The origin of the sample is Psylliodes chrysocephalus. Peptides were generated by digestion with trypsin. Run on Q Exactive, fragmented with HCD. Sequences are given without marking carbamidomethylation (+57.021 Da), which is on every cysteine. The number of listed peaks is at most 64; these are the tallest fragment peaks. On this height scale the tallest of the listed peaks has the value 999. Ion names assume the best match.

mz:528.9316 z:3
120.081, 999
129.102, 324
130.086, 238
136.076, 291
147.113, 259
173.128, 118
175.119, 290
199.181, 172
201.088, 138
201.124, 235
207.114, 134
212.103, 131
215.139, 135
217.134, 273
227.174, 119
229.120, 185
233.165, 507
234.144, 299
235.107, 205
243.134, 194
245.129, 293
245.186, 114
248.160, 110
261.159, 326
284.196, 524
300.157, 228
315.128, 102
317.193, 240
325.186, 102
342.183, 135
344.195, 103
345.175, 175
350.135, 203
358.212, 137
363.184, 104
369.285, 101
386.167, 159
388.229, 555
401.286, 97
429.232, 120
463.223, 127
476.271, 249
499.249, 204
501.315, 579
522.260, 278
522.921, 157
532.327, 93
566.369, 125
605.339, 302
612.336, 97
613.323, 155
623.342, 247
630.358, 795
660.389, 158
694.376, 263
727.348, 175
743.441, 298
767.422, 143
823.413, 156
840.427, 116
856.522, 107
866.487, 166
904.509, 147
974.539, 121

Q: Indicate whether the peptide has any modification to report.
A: No, there is none to report.

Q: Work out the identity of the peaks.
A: 147.113 -> y1+ +K, 234.144 -> y2+ +S, 363.184 -> y3+ +E, 476.271 -> y4+ +L, 623.342 -> y5+ +F, 694.376 -> y6+ +A, 823.413 -> y7+ +E, 229.120 -> b2+ +LD, 300.157 -> b3+ +A, 463.223 -> b4+ +Y, 129.102 -> y1-H2O+, 130.086 -> y1-NH3+, 345.175 -> y3-H2O+, 605.339 -> y5-H2O+, 727.348 -> y13-H2O++, 201.124 -> a2+, 522.921 -> precursor-H2O+++, 350.135 -> internal DAY, 120.081 -> imm F, 136.076 -> imm Y

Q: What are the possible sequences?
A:
1. LDAYVEAEAFLESK 99%
Another precursor seems to contribute: IDQAAPMLIELAAAR/3 at m/z 528.29, with 175.119 -> y1+, 317.193 -> y3+, 388.229 -> y4+, 499.249 -> b5+, 501.315 -> y5+, 630.358 -> y6+, 743.441 -> y7+, 840.427 -> b8+, 856.522 -> y8+